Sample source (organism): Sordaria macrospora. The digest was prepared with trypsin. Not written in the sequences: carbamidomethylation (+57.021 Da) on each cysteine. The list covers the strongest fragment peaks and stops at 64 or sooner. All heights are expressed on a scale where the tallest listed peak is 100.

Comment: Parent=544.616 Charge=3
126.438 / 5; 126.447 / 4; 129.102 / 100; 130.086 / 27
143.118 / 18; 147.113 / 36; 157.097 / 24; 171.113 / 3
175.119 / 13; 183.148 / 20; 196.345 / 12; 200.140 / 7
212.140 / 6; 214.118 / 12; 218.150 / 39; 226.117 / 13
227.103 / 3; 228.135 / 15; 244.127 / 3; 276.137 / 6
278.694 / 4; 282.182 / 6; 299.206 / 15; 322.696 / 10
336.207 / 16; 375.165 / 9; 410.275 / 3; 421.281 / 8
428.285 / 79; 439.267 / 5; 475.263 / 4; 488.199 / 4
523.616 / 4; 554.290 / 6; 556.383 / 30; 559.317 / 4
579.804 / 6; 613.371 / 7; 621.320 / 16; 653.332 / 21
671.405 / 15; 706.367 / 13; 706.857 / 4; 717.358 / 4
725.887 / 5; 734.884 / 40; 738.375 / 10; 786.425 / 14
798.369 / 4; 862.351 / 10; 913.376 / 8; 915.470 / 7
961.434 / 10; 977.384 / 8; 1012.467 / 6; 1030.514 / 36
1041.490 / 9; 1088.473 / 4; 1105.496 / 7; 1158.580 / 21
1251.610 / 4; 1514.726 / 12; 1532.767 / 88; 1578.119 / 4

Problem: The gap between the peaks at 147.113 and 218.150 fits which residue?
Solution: The residue mass of alanine (A) is 71.037, which matches the gap of 71.037.

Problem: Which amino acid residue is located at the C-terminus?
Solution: The residue is lysine (K).

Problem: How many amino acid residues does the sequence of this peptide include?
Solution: Length: 15 residues.

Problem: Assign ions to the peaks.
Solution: 129.10 (a2), 130.09 (y1-NH3), 143.12 (internal GI-CO), 147.11 (y1), 157.10 (b2), 171.11 (internal GI), 200.14 (y2-H2O), 214.12 (b3), 218.15 (y2), 228.14 (internal GGI), 244.13 (internal KD), 276.14 (internal M[Oxidation]K), 278.69 (y5²⁺), 282.18 (internal PIA), 336.21 (y6²⁺), 410.28 (y4-H2O), 428.29 (y4), 488.20 (internal KDED), 556.38 (y5), 579.80 (y10²⁺), 621.32 (y11-CH4SO²⁺), 653.33 (y11²⁺), 671.41 (y6), 717.36 (b7), 738.38 (y13²⁺), 786.43 (y7), 915.47 (y8), 961.43 (b9), 1030.51 (y9), 1158.58 (y10), 1514.73 (y14-H2O), 1532.77 (y14)

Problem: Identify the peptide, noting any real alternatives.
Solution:
  VGGIM[Oxidation]KDEDDKPIAK (confidence 99%)

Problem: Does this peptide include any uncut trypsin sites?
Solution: 1 in total, after K6.

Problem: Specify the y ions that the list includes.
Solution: y1, y2, y4, y5, y6, y7, y8, y9, y10, y11, y13 and y14.

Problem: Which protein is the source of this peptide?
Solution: DNA-directed RNA polymerase subunit beta (SMACR_02456, A0A8S8ZVL8), residues 809 to 823.